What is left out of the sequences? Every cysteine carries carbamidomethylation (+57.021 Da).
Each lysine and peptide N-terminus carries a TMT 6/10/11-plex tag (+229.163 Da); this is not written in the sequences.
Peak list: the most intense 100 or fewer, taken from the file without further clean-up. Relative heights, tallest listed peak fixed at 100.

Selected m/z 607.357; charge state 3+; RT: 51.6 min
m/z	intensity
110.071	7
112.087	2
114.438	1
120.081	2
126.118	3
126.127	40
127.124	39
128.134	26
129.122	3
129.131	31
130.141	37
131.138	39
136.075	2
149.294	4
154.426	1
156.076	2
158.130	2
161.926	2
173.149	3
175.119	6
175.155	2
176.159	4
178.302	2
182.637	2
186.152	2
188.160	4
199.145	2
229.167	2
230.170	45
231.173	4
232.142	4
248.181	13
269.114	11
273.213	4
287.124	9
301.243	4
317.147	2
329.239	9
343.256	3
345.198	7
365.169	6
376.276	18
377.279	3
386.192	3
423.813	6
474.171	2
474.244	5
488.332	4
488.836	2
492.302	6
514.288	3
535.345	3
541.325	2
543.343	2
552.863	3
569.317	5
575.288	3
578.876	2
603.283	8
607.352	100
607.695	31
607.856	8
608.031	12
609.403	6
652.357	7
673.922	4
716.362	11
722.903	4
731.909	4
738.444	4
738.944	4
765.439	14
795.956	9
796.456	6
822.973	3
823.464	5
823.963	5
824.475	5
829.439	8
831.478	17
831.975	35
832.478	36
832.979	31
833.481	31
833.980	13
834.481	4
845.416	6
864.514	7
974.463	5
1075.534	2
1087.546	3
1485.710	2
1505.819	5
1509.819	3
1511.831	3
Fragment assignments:
126.118: tag reporter
126.127: tag reporter
127.124: tag reporter
128.134: tag reporter
129.131: tag reporter
130.141: tag reporter
131.138: tag reporter
230.170: tag ion
231.173: tag ion 13C
345.198: b1
376.276: y1
377.279: y1 13C
423.813: y3++
474.244: b2
488.332: y4++
488.836: y4++ 13C
552.863: y5++
575.288: a3
603.283: b3
609.403: y6++
673.922: y7++
716.362: b4
722.903: b8++
738.444: y8++
738.944: y8++ 13C
845.416: b5
974.463: b6
1087.546: b7
Rank 1: DEELEEIKK (very strong)
Calculated monoisotopic mass: 1819.0547 Da | Matched intensity: 40% | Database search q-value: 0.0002 | Order not shown by the fragments: none

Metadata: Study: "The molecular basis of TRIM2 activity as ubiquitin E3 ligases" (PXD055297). The study covers Homo sapiens and Mus musculus. Digestion protease: trypsin. Acquired with HCD fragmentation.